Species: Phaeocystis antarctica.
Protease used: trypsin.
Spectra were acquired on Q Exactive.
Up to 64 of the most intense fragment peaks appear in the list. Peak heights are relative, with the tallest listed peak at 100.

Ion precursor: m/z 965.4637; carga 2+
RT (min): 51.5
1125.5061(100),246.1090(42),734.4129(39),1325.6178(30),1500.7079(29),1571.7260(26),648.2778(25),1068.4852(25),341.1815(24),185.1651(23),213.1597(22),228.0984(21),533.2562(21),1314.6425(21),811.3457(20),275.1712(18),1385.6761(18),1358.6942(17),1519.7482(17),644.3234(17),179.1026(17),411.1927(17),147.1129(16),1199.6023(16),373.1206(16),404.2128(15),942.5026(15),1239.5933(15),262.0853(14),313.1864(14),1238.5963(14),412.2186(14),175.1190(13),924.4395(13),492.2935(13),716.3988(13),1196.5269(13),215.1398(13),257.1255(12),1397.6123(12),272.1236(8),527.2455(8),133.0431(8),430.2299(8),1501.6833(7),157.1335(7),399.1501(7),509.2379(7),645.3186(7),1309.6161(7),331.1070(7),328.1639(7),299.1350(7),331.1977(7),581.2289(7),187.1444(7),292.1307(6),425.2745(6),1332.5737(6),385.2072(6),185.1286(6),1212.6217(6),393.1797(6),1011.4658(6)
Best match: SGTLADADAADAHPIITM(diox)K - probable
Chemical formula: C80H132N22O31S | Mass error: -1.1 ppm | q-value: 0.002 | Measured neutral mass: 1928.913 Da | Stretches of unproven order: S1-T3, A9-D11, A12-H13, P14-I16, T17-M18
Matched peaks: y1+ at 147.1129, b3-H2O+ at 228.0984, b3+ at 246.1090, y2-H2O+ at 292.1307, b4-H2O+ at 341.1815, y3-H2O+ at 393.1797, y3+ at 411.1927, b5-H2O+ at 412.2186, int(PIIT) at 425.2745, b5+ at 430.2299, b6-H2O+ at 527.2455, y6-H2O+ at 716.3988, y6+ at 734.4129, y8+ at 942.5026, b13+ at 1196.5269, y11+ at 1199.6023, y12+ at 1314.6425, y13+ at 1385.6761, y14+ at 1500.7079, b16+ at 1519.7482, y15+ at 1571.7260